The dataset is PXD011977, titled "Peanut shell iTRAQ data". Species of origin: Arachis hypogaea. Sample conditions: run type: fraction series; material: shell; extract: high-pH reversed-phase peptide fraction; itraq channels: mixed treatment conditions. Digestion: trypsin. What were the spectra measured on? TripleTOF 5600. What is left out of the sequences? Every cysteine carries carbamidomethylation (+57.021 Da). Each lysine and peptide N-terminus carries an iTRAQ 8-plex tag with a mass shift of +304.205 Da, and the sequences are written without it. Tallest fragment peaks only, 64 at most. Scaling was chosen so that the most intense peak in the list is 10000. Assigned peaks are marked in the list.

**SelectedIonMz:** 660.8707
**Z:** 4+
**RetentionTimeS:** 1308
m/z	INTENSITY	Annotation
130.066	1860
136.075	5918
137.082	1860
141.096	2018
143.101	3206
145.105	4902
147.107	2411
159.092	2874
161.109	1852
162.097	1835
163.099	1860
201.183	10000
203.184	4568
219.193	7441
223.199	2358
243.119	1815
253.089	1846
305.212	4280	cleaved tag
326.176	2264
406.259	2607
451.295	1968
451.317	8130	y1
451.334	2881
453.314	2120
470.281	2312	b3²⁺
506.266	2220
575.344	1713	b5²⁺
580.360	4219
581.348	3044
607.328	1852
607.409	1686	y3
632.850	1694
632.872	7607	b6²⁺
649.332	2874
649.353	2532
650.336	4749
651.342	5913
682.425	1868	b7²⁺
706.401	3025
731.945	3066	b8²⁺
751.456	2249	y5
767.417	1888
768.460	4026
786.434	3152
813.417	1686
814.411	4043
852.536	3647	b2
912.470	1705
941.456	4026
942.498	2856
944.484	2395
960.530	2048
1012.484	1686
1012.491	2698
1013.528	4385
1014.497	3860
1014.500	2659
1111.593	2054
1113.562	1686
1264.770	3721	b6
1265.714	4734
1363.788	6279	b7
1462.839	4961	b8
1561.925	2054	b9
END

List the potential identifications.
KDSPLDVVVVNDSGGVK, 99%

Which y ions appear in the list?
y1, y3 and y5.